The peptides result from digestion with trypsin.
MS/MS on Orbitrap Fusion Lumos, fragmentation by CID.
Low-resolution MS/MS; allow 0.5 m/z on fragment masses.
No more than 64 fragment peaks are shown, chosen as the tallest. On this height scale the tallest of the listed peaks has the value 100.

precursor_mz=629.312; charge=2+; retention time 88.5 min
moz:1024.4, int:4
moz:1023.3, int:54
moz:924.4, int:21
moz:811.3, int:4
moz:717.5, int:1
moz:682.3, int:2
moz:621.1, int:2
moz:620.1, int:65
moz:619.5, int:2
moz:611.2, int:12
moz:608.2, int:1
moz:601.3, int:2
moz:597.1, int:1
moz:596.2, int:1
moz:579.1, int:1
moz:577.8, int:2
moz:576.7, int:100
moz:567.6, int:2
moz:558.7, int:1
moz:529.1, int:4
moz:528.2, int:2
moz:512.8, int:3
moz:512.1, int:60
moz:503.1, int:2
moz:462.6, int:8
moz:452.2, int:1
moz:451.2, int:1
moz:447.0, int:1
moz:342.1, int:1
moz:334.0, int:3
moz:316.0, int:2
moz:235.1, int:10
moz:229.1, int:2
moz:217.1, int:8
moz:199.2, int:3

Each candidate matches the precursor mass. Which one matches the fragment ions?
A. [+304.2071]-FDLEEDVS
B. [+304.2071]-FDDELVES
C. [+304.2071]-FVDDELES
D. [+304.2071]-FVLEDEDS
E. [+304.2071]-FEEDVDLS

(B)
b and y ion matches: 3 for A, 10 for B, 3 for C, 1 for D and 3 for E.

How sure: confident, 99%
Peak labels:
y2-H2O 217.1
y2 235.1
y3-H2O 316.0
y3 334.0
p-H2O^2+ 620.1
b3 682.3
b4 811.3
b5 924.4
b6 1023.3
b6 13C 1024.4